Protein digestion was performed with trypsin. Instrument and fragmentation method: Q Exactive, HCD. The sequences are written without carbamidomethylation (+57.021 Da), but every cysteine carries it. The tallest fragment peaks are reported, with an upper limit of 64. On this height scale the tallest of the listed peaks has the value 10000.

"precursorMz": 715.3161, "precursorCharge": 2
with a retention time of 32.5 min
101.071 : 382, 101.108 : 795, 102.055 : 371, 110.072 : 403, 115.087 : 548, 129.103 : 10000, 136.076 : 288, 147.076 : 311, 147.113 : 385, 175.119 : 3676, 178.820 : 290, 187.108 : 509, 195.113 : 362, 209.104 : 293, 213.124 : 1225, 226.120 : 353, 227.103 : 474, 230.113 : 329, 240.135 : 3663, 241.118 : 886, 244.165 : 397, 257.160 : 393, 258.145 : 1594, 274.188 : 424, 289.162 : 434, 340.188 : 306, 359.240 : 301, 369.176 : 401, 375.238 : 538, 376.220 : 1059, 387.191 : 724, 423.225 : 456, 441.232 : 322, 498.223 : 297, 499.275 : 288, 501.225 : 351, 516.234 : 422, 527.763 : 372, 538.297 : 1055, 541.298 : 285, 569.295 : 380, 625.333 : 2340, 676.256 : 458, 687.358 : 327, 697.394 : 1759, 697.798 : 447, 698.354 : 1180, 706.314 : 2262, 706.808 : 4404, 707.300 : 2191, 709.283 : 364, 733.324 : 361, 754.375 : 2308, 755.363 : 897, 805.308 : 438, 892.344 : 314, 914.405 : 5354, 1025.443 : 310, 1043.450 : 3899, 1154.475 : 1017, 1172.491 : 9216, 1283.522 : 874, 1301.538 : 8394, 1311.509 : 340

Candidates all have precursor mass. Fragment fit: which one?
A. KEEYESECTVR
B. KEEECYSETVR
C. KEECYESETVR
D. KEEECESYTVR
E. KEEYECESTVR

D, i.e. KEEECESYTVR. b and y ions matched: 8 for A, 12 for B, 8 for C, 16 for D and 8 for E.

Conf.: 0.99
Fragment annotation: 1172.491: y_9, 1301.538: y_10, 914.405: y_7, 706.808: p-NH3^2+, 1043.450: y_8, 175.119: y_1, 240.135: b_2-H2O, 625.333: y_5, 754.375: y_6, 706.314: p-H2O^2+, 258.145: b_2, 538.297: y_4, 1154.475: y_9-H2O, 241.118: b_2-NH3, 1283.522: y_10-H2O, 101.108: a_1, 387.191: b_3, 375.238: y_3, 676.256: b_5, 805.308: b_6, 274.188: y_2, 516.234: b_4, 369.176: b_3-H2O, 257.160: y_2-NH3, 102.055: E immonium, 892.344: b_7, 1025.443: y_8-H2O, 498.223: b_4-H2O, 136.076: Y immonium